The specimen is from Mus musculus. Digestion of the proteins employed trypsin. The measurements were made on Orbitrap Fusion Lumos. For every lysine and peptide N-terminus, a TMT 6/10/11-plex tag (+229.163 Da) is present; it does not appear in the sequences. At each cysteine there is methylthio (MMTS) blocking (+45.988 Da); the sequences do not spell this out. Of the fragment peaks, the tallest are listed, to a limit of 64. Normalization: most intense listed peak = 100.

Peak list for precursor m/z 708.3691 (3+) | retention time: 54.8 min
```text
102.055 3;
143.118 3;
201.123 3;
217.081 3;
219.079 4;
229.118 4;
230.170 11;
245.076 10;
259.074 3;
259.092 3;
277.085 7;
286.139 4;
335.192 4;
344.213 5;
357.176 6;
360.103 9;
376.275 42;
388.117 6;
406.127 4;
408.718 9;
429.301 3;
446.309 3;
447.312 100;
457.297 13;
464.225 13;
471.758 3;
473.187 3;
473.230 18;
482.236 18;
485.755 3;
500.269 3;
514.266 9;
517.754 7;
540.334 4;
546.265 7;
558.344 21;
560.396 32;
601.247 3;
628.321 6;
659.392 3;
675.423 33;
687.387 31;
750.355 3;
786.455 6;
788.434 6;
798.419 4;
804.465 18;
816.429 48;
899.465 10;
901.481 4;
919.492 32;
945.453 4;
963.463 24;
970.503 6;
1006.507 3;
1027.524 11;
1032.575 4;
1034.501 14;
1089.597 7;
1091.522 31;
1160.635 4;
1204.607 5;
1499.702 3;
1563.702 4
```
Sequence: NLTEEM(+15.99)AGLDEN(+0.98)IAK
Posterior probability: 99%
Mods: oxidation on M6 and deamidation on N12
Explained intensity: 85%
Stretches of unproven order: none
Annotation: immonium E at 102.055, LD-CO internal at 201.123, DE-CO internal at 217.081, M(+15.99)A internal at 219.079, LD internal at 229.118, tag ion at 230.170, DE internal at 245.076, EM(+15.99)-H2O internal at 259.074, EE internal at 259.092, EM(+15.99) internal at 277.085, GLD internal at 286.139, b_1+ at 344.213, AGLD internal at 357.176, DEN(+0.98) internal at 360.103, y_1+ at 376.275, EEM(+15.99)-H2O internal at 388.117, EEM(+15.99) internal at 406.127, a_2+ at 429.301, y_2+ at 447.312, b_2+ at 457.297, LDEN(+0.98) internal at 473.187, b_3-H2O+ at 540.334, b_3+ at 558.344, y_3+ at 560.396, a_4+ at 659.392, y_4+ at 675.423, b_4+ at 687.387, y_5-H2O+ at 786.455, a_5+ at 788.434, b_5-H2O+ at 798.419, y_5+ at 804.465, b_5+ at 816.429, b_6-CH4SO+ at 899.465, y_6-H2O+ at 901.481, y_6+ at 919.492, b_6-H2O+ at 945.453, b_6+ at 963.463, b_7-CH4SO+ at 970.503, a_7+ at 1006.507, b_8-CH4SO+ at 1027.524, y_7+ at 1032.575, b_7+ at 1034.501, y_8+ at 1089.597, b_8+ at 1091.522, y_9+ at 1160.635, b_9+ at 1204.607, b_12-CH4SO+ at 1499.702, b_12+ at 1563.702